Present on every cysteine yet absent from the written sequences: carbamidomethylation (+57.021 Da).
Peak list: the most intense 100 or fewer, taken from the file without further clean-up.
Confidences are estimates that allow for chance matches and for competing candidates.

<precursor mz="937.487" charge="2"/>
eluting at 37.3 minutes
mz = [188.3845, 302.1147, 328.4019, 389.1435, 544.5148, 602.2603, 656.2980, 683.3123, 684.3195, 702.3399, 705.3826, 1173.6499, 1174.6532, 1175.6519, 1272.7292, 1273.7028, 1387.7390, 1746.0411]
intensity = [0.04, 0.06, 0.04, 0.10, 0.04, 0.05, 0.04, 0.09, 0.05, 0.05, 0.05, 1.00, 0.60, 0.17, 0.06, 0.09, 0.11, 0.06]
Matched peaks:
mz,ion
1173.65,y12
1174.65,y12 13C
1175.65,y12 13C2
1387.74,y14
389.14,int. SWD
683.31,b7-H2O
1272.73,y13
302.11,int. WD
602.26,b6
684.32,b7-H2O 13C
Ranked matches:
#1 GGVSWDVPSATLTVAQASK - 60%
#2 something else - 40%
Measured neutral mass: 1872.959 Da

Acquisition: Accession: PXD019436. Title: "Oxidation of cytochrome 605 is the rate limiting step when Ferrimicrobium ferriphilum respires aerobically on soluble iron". The biological source of the sample is Ferrimicrobium acidiphilum DSM 19497. The sample: strain: DSM 19497; material: cells. Protein cleavage by trypsin. Instrument: Orbitrap Fusion; fragmentation: HCD.